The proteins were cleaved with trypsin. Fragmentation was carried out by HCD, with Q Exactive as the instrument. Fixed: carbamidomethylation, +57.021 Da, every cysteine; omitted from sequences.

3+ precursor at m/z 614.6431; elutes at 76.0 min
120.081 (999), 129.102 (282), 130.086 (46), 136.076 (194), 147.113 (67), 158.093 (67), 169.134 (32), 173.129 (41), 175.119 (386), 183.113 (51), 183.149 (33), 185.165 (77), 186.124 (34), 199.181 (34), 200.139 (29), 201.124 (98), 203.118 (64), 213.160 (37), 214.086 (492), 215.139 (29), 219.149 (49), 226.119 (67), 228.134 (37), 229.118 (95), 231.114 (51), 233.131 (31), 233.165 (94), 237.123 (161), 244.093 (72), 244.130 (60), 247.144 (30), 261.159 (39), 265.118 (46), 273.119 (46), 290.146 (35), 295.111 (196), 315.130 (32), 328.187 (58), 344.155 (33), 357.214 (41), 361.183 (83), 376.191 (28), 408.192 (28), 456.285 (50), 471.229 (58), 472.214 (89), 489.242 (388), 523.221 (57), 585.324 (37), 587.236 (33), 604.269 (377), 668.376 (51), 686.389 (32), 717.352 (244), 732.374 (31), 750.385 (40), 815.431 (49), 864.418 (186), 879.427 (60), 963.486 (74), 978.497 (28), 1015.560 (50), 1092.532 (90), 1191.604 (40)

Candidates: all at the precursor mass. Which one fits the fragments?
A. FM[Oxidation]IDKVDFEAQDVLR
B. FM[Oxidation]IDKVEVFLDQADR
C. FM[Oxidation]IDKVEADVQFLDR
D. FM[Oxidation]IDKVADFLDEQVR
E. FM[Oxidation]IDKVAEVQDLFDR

Final answer: B, FM[Oxidation]IDKVEVFLDQADR. Matched fragment ions of the b and y series: 7 for A, 16 for B, 10 for C, 7 for D and 8 for E.

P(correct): 99%
Peak annotations:
120.081	imm. F
158.093	y(1)-NH3
175.119	y(1)
201.124	internal-ID-CO
219.149	internal-VF-CO
229.118	internal-ID
231.114	b(2)-CH4SO
233.165	internal-FL-CO
244.093	internal-DQ
244.130	internal-DK
247.144	internal-VF
261.159	internal-FL
273.119	y(2)-NH3
290.146	y(2)
295.111	b(2)
315.130	internal-DQA
328.187	internal-VEV
344.155	y(3)-NH3
357.214	internal-IDK
361.183	y(3)
408.192	b(3)
456.285	internal-IDKV
471.229	y(4)-H2O
472.214	y(4)-NH3
489.242	y(4)
523.221	b(4)
587.236	y(5)-NH3
604.269	y(5)
686.389	b(6)-CH4SO
717.352	y(6)
732.374	b(6)-H2O
750.385	b(6)
815.431	b(7)-CH4SO
864.418	y(7)
879.427	b(7)
963.486	y(8)
978.497	b(8)
1092.532	y(9)
1191.604	y(10)